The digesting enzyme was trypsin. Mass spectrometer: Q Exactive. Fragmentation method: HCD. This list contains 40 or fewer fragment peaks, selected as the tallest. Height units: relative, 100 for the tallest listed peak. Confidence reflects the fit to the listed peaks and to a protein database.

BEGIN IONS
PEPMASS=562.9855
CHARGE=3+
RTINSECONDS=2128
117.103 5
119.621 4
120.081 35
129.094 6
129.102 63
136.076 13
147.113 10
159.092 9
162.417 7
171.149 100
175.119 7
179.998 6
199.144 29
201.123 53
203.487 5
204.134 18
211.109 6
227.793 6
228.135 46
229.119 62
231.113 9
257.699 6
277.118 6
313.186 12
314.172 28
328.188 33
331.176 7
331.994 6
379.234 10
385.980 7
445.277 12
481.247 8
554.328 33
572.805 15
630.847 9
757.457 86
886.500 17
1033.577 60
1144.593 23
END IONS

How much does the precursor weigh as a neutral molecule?
1685.935 Da [(m/z − 1.00728) × 3].

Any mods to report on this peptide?
No modification to report.

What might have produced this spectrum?
VVDIVQFEPSKGAIGK
Posterior probability: 99%

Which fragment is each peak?
mz,ion
120.081,F immonium
129.102,y1-H2O
147.113,y1
171.149,a2
199.144,b2
201.123,int. DI-CO
204.134,y2
228.135,int. VQ
229.119,int. DI
277.118,int. FE
313.186,int. PSK
314.172,b3
328.188,int. VDI
379.234,y8^2+
445.277,y5
554.328,int. PSKGAI
572.805,y11-NH3^2+
630.847,y12^2+
757.457,y8
886.500,y9
1033.577,y10
1144.593,y11-NH3

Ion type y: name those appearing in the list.
y1, y2, y5, y8, y9, y10 and y12.

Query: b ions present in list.
b2 and b3.